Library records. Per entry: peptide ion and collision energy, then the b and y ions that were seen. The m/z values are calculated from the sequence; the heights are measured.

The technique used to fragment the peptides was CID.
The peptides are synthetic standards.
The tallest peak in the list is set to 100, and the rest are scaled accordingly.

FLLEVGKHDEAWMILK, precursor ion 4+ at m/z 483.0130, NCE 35
147.11|1 y1,
187.14|1 y3++,
252.66|2 y4++,
260.20|2 y2,
261.16|9 b2,
345.70|3 y5++,
347.19|5 b9+++,
373.28|7 y3,
374.24|2 b3,
381.22|3 y6++,
381.53|3 y9+++,
390.20|7 b10+++,
394.24|1 b7++,
413.88|5 b11+++,
424.23|1 y10+++,
443.23|1 y11+++,
445.74|2 y7++,
476.26|15 y12+++,
503.26|2 y8++,
503.29|2 b4,
504.32|9 y4,
519.27|1 y13+++,
519.59|1 b13+++,
520.28|3 b9++,
556.96|100 y14+++,
557.29|100 b14+++,
584.80|2 b10++,
594.66|11 y15+++,
594.98|18 b15+++,
602.35|3 b5,
620.32|5 b11++,
635.83|1 y10++,
659.38|1 b6,
664.34|3 y11++,
690.40|6 y5,
713.36|7 b12++,
713.88|7 y12++,
761.44|4 y6,
778.88|9 b13++,
787.47|1 b7,
835.42|2 b14++,
890.48|1 y7,
891.48|1 y15++,
924.53|1 b8,
1005.51|1 y8,
1142.57|1 y9,
1239.64|1 b11

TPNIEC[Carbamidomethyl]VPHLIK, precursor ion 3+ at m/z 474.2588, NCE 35
147.11|3 y1,
187.14|1 y3++,
199.11|14 b2,
255.67|1 y4++,
260.20|4 y2,
304.20|25 y5++,
313.15|3 b3,
353.73|2 y6++,
373.28|7 y3,
426.23|11 b4,
433.75|10 y7++,
498.27|23 y8++,
510.34|8 y4,
524.75|11 b9++,
554.81|32 y9++,
555.28|32 b5,
581.29|13 b10++,
607.39|100 y5,
611.83|67 y10++,
637.83|25 b11++,
660.36|29 y11++,
706.46|5 y6,
715.31|29 b6,
814.38|8 b7,
866.49|5 y7,
995.53|8 y8,
1048.49|1 b9,
1108.62|1 y9,
1161.57|1 b10

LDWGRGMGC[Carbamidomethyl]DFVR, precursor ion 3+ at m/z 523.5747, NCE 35
175.12|2 y1,
211.13|1 y3++,
229.12|9 b2,
274.19|1 y2,
343.17|1 b6++,
348.66|2 y5++,
377.17|2 y6++,
408.69|2 b7++,
415.20|3 b3,
421.26|3 y3,
437.21|4 b8++,
442.69|2 y7++,
471.20|2 y8++,
472.22|1 b4,
517.22|14 b9++,
536.28|5 y4,
549.25|2 y9++,
574.73|1 b10++,
577.76|19 y10++,
628.32|5 b5,
648.27|1 b11++,
670.80|100 y11++,
685.34|2 b6,
696.31|2 y5,
728.32|25 y12++,
753.33|5 y6,
816.38|2 b7,
873.40|1 b8,
884.38|1 y7,
941.40|1 y8,
1097.50|1 y9,
1148.46|1 b10

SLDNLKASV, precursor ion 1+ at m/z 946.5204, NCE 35
316.15|1 b3,
404.25|15 y4,
430.19|6 b4,
517.33|5 y5,
543.28|48 b5,
631.38|9 y6,
671.37|15 b6,
742.41|100 b7,
746.40|8 y7,
829.44|57 b8

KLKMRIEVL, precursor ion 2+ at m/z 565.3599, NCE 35
231.17|4 y2,
242.19|10 b2,
251.16|1 b4++,
315.20|1 y5++,
329.22|16 b5++,
360.21|1 y3,
370.28|9 b3,
444.77|21 y7++,
450.28|41 b7++,
473.30|3 y4,
499.81|100 b8++,
501.31|33 y8++,
501.32|33 b4,
629.40|10 y5,
657.42|5 b5,
760.44|26 y6,
770.51|4 b6,
888.53|55 y7,
899.55|7 b7,
998.62|1 b8,
1001.62|35 y8

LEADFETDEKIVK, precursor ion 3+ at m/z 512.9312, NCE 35
147.11|1 y1,
180.14|1 y3++,
243.13|9 b2,
244.18|1 y4++,
246.18|1 y2,
308.71|1 y5++,
314.17|1 b3,
359.27|1 y3,
366.22|1 y6++,
416.74|2 y7++,
429.20|1 b4,
481.26|1 y8++,
487.36|1 y4,
554.80|6 y9++,
576.27|1 b5,
589.76|1 b10++,
612.31|3 y10++,
616.40|1 y5,
647.83|100 y11++,
695.84|1 b12++,
705.31|1 b6,
712.35|10 y12++,
731.43|1 y6,
806.36|1 b7,
832.48|1 y7,
921.38|1 b8,
961.52|1 y8,
1050.43|1 b9,
1108.59|1 y9,
1178.52|1 b10,
1223.62|1 y10,
1291.61|1 b11,
1294.65|1 y11

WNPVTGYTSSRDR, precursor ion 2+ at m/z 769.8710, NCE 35
290.15|2 y2,
301.13|6 b2,
398.18|1 b3,
442.71|2 y7++,
446.25|1 y3,
471.23|1 y8++,
497.25|2 b4,
521.75|4 y9++,
533.28|1 y4,
598.30|4 b5,
619.81|100 y11++,
620.31|100 y5,
625.30|1 b11++,
655.32|2 b6,
676.83|13 y12++,
721.36|3 y6,
818.38|2 b7,
884.42|3 y7,
919.43|1 b8,
941.44|5 y8,
1006.46|1 b9,
1042.49|7 y9,
1093.49|1 b10,
1141.56|1 y10,
1238.61|5 y11,
1249.60|4 b11,
1352.66|1 y12,
1364.62|47 b12

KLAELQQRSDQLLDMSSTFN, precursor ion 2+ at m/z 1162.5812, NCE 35
381.18|1 y3,
442.27|1 b4,
468.21|1 y4,
555.24|1 y5,
555.35|1 b5,
585.32|1 b10++,
649.35|1 b11++,
683.41|1 b6,
686.28|1 y6,
757.35|1 y13++,
762.43|1 b13++,
801.31|1 y7,
811.47|1 b7,
819.94|1 b14++,
821.38|1 y14++,
885.41|1 y15++,
885.46|1 b15++,
914.39|1 y8,
928.98|1 b16++,
941.95|1 y16++,
967.57|1 b8,
972.50|1 b17++,
1006.47|1 y17++,
1023.02|1 b18++,
1027.48|5 y9,
1041.99|2 y18++,
1054.60|2 b9,
1096.55|7 b19++,
1098.53|100 y19++,
1155.54|1 y10,
1169.63|1 b10,
1270.56|1 y11,
1297.69|1 b11,
1357.59|1 y12,
1410.77|1 b12,
1513.70|1 y13,
1523.85|1 b13,
1638.88|1 b14,
1641.75|1 y14,
1769.81|1 y15,
1769.92|1 b15,
1856.95|1 b16,
1882.90|1 y16,
1943.99|1 b17

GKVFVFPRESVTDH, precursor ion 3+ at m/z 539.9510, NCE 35
156.08|2 y1,
186.12|8 b2,
216.63|1 b4++,
236.11|1 y4++,
271.10|1 y2,
285.19|7 b3,
372.15|1 y3,
422.20|1 y7++,
432.26|2 b4,
466.28|1 b8++,
470.73|3 y8++,
530.80|5 b9++,
531.33|5 b5,
544.26|1 y9++,
558.25|1 y5,
574.32|1 b10++,
593.80|18 y10++,
623.85|1 b11++,
667.33|66 y11++,
674.37|1 b12++,
678.40|1 b6,
716.86|100 y12++,
731.89|17 b13++,
775.45|1 b7,
931.55|1 b8,
940.45|2 y8,
1087.52|1 y9,
1186.59|1 y10

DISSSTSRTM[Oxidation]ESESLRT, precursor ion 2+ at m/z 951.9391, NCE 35
276.17|1 y2,
316.15|1 b3,
389.25|1 y3,
403.18|1 b4,
468.23|1 b9++,
476.28|12 y4,
484.72|1 y8++,
490.21|1 b5,
535.25|1 y9++,
591.26|2 b6,
605.33|1 y5,
606.26|1 b11++,
613.30|1 y10++,
656.81|1 y11++,
678.29|1 b7,
692.36|19 y6,
707.34|1 y12++,
714.30|1 b13++,
750.85|1 y13++,
757.82|1 b14++,
794.37|2 y14++,
814.36|4 b15++,
821.40|4 y7,
834.40|8 b8,
837.88|3 y15++,
892.41|20 b16++,
894.43|100 y16++,
935.44|5 b9,
968.44|1 y8,
1069.48|4 y9,
1082.48|1 b10,
1211.52|11 b11,
1225.58|1 y10,
1298.55|1 b12,
1312.62|1 y11,
1413.66|1 y12,
1427.60|10 b13,
1514.63|1 b14,
1627.71|2 b15